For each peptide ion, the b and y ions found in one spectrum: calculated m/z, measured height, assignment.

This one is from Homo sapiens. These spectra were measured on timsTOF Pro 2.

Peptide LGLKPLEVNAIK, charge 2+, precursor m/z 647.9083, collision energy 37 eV
260.197	40	y2
412.292	43	b4
445.277	28	y4
544.345	31	y5
622.429	31	b6
673.388	43	y6
751.471	21	b7
786.472	25	y7
850.540	17	b8
883.525	100	y8
964.583	33	b9
1011.620	11	y9
1035.620	33	b10
1148.704	18	b11

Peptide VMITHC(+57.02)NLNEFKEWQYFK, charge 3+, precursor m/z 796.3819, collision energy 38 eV
231.116	40	b2
294.181	58	y2
344.200	54	b3
445.248	52	b4
514.764	80	y7++
542.257	71	b9++
582.307	30	b5
585.303	27	y4
588.298	74	y8++
606.779	71	b10++
742.337	6	b6
766.383	59	y11++
771.382	56	y5
808.882	35	b13++
856.380	7	b7
900.425	41	y6
903.419	100	y13++
965.951	37	b15++
969.464	35	b8
971.949	55	y14++
1022.473	60	y15++
1028.520	15	y7
1047.482	37	b16++
1079.015	51	y16++
1083.507	21	b9
1175.588	16	y8
1212.550	39	b10
1304.631	23	y9

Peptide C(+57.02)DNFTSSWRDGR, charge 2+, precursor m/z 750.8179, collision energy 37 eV
232.140	89	y2
347.167	47	y3
390.108	100	b3
776.380	28	y6
1269.495	16	b10

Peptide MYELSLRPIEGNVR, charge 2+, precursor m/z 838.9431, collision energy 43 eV
424.154	100	b3
445.252	84	y4
537.238	96	b4
784.431	74	y7
893.455	83	b7
1053.616	57	y9
1253.732	74	y11

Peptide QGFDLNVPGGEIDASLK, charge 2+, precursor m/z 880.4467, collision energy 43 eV
333.156	54	b3
347.229	28	y3
418.266	40	y4
448.183	42	b4
533.293	28	y5
561.267	31	b5
646.377	56	y6
675.310	47	b6
774.378	41	b7
775.420	6	y7
832.441	18	y8
871.431	44	b8
889.463	31	y9
986.515	100	y10
1085.584	27	y11
1114.516	32	b11
1199.627	13	y12
1312.711	62	y13
1427.738	21	y14

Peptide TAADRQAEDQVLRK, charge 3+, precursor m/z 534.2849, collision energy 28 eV
322.162	56	b6++
379.730	38	y6++
416.298	36	y3
422.201	49	b8++
515.366	100	y4
543.744	66	b10++
621.849	71	y10++
643.316	28	b6
643.425	31	y5
679.363	49	y11++
714.353	31	b7
714.881	24	y12++
750.400	52	y13++
758.452	45	y6
843.396	26	b8
887.495	23	y7
958.422	21	b9
958.532	23	y8
1086.590	30	y9